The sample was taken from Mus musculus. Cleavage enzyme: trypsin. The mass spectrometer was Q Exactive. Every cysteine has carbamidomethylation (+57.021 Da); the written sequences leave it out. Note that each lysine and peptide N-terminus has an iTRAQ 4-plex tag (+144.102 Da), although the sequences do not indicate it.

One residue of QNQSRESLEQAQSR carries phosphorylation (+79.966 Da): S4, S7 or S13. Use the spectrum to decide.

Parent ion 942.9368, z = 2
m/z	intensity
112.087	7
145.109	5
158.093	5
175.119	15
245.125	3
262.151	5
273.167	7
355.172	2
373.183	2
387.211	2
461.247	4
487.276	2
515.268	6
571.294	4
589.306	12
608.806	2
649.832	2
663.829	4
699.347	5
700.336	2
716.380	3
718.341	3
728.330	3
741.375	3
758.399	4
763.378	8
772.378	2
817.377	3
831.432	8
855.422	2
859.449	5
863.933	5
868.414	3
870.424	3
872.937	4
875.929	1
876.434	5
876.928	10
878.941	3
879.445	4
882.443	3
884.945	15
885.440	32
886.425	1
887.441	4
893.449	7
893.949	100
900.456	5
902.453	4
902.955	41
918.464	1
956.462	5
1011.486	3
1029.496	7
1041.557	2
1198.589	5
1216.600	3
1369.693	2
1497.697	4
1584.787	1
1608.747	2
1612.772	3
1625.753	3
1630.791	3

The site turns out to be S7: QNQSRES(ph)LEQAQSR. A modification at S7 accounts for b_5 at 758.399 and b_6 at 887.441, whereas one at S4 does not. Checked against y_2 at 262.151, y_5 at 589.306 and y_7 at 831.432: S7 fits, no fit for S13.

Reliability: secure
Fragment annotation: y_1 175.12, y_2 262.15, y_4 461.25, y_5 589.31, y_6 718.34, y_7 831.43, b_1 273.17, b_2 387.21, b_3 515.27, b_5 758.40, b_6 887.44, y_1-NH3 158.09, y_2-NH3 245.13, y_3-NH3 373.18, y_5-H2O 571.29, y_6-H2O 700.34, y_8-H3PO4 900.46, y_9-H3PO4 1029.50, b_5-NH3 741.38, b_6-NH3 870.42, b_7-H3PO4 956.46, b_9-H3PO4 1198.59, b_10-H3PO4²⁺ 663.83, b_11-H3PO4²⁺ 699.35, b_12-H3PO4²⁺ 763.38, b_13-H3PO4 1612.77, a_3 487.28, a_6 859.45, prec-H3PO4²⁺ 893.95, imm(R-NH3) 112.09, tag ion 145.11